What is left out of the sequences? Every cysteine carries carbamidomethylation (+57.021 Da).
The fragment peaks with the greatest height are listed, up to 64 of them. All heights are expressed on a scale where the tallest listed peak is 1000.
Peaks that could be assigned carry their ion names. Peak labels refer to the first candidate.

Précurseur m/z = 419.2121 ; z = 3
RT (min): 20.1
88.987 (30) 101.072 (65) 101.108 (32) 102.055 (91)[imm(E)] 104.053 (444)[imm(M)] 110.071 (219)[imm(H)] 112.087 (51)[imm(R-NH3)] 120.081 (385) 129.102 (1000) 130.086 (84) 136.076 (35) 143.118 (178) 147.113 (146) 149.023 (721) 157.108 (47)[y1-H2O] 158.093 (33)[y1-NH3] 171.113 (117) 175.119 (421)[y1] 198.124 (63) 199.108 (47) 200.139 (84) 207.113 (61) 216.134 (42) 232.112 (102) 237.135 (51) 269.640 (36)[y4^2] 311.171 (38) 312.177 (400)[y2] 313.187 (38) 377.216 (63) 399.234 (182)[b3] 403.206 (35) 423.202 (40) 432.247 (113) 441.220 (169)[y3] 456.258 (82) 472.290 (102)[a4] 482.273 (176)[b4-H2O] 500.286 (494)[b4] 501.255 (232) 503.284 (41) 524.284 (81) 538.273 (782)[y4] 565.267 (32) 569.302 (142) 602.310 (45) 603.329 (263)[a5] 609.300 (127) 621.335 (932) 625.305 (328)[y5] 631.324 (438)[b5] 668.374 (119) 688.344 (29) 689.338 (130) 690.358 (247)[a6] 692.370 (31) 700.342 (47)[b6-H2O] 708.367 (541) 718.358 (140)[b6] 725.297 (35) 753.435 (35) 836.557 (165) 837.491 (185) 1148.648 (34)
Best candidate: RIETMSPEHR [99%]
Mods: none | Theoretical neutral mass: 1254.6139 Da | Share of listed intensity explained: 44% | Backbone bonds with an ion: 7 of 9 | Protein match: Transmembrane ascorbate-dependent reductase CYB561 (G4VEX7) | Residues: 229-238 | Neutral mass: 1254.614 Da
Looks chimeric with: GIVHGVEK, 2+, precursor 419.74. Ions: 147.113 [y1] | 171.113 [b2] | 432.247 [y4] | 569.302 [y5] | 668.374 [y6] | 692.370 [b7]

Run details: Species: Schistosoma mansoni. Conditions of this sample: material: esophageal fragment; time: adult, 45 days after mouse infection. The peptides result from digestion with trypsin.